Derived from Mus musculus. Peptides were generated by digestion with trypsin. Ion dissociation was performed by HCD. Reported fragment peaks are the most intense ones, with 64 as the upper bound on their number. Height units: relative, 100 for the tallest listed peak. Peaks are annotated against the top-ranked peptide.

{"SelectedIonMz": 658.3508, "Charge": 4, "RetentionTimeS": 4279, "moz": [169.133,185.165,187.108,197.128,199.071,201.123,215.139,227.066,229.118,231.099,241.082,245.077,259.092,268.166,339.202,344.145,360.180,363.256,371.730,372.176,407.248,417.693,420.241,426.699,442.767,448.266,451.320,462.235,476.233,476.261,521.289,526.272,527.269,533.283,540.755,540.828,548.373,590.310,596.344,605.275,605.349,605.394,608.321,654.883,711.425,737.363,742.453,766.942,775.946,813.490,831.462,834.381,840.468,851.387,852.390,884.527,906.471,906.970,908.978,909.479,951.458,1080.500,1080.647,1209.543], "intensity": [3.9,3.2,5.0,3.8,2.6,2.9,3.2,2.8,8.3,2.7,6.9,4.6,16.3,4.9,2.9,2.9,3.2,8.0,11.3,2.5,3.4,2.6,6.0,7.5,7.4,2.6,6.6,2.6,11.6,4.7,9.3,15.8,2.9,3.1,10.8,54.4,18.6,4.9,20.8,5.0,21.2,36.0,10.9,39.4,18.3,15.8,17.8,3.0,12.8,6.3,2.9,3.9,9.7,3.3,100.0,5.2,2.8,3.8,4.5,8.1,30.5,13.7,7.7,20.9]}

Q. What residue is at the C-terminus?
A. K (lysine).

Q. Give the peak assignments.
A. 451.320 = y1+ +K(+304.21), 548.373 = y2+ +P, 605.394 = y3+ +G, 742.453 = y4+ +H, 371.730 = y4++, 813.490 = y5+ +A, 407.248 = y5++, 884.527 = y6+ +A, 442.767 = y6++, 1080.647 = y8+ +PV, 540.828 = y8++, 605.349 = y9++ +E, 654.883 = y10++ +V, 711.425 = y11++ +L, 775.946 = y12++ +E, 840.468 = y13++ +E, 420.241 = b1+ +(+304.21)-D, 521.289 = b2+ +T, 608.321 = b3+ +S, 737.363 = b4+ +E, 852.390 = b5+ +D, 951.458 = b6+ +V, 1080.500 = b7+ +E, 1209.543 = b8+ +E, 596.344 = y9-H2O++, 766.942 = y12-H2O++, 831.462 = y13-H2O++, 590.310 = b3-H2O+, 834.381 = b5-H2O+, 169.133 = int. PV-CO, 197.128 = int. PV, 201.123 = int. VE-CO, 227.066 = int. ED-H2O, 229.118 = int. VE, 231.099 = int. EE-CO, 241.082 = int. EE-H2O, 245.077 = int. ED, 259.092 = int. EE, 268.166 = int. PVA, 339.202 = int. PVAA, 344.145 = int. EDV, 372.176 = int. EEL, 476.261 = int. PVAAH, 533.283 = int. PVAAHG

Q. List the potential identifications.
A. (+304.21)-DTSEDVEELVEPVAAHGPK(+304.21) (confidence 0.99)

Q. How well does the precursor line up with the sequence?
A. By calculation the m/z is 658.3506, which means an error of +0.3 ppm.

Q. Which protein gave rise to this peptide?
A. 26S proteasome non-ATPase regulatory subunit 1 (Psmd1, Q3TXS7), residues 916 to 934; number of other genes with the same peptide: 1.